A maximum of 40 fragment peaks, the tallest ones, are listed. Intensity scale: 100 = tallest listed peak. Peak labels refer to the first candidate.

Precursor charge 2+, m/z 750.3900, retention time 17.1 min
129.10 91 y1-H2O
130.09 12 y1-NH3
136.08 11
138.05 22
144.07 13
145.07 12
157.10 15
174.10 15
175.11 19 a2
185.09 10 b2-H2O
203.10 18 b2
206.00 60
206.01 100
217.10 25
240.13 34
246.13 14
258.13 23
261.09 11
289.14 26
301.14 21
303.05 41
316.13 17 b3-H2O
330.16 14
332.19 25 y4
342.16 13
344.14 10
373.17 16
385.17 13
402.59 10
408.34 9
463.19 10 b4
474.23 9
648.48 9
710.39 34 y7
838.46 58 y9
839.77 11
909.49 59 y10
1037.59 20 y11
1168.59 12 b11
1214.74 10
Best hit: TTMEKAGAHLQGGAK
Conf.: 0.90
Modifications: none | Chemical formula: C62H106N20O21S | Precursor mass error: +6.2 ppm | Matched intensity: 41% | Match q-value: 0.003 | Species: Homo sapiens | Peptide ends: one end was not made by the enzyme

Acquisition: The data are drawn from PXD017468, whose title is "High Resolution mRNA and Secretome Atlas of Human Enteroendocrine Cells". The sample was taken from Homo sapiens. Recorded for this sample: material: organoid conditioned medium; treatment: forskolin; dose: 10 µM; time: 24 h secretion after 5 days differentiation; extract: 10 kDa filtrate, endogenous peptides. Cleavage enzyme: trypsin. Fragment spectra were generated by HCD and measured on Q Exactive HF.